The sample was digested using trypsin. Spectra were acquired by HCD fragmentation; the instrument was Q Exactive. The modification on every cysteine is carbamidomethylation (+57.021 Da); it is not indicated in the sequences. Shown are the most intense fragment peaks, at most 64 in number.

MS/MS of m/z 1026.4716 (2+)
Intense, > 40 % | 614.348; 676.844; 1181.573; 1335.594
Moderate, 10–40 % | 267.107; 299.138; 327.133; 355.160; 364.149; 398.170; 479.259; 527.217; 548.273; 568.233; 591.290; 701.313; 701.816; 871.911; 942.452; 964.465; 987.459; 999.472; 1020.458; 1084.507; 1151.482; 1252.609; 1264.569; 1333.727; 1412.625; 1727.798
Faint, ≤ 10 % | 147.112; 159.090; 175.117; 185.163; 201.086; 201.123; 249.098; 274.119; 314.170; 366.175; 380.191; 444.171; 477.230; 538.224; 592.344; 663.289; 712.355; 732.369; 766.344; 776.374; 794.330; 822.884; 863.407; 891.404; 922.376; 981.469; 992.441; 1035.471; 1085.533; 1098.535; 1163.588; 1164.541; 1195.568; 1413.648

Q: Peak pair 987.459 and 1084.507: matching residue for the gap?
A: Measured gap 97.048 versus residue mass 97.053: a match to proline (P).

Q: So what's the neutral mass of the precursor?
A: 2050.929 Da, where the mass equals 2 times (m/z − 1.00728).

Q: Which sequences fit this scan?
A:
- YYAELCAPPGNSDPEQLK | 99%

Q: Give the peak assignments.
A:
147.112  y1
614.348  y5
987.459  y9
1084.507  y10
1181.573  y11
591.290  y11++
1252.609  y12
1412.625  y13
863.407  y16++
327.133  b2
398.170  b3
527.217  b4
712.355  y6-NH3
1164.541  y11-NH3
299.138  a2
314.170  AEL internal
355.160  PEQ internal
364.149  YAE internal
366.175  PPGN internal
477.230  YAEL internal
568.233  PPGNSD internal

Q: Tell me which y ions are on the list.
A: y1, y5, y9, y10, y11, y12, y13 and y16.

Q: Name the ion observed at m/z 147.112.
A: m/z 147.112 is due to y1, that is, the last residue (K), charge 1+.

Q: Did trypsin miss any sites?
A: Zero.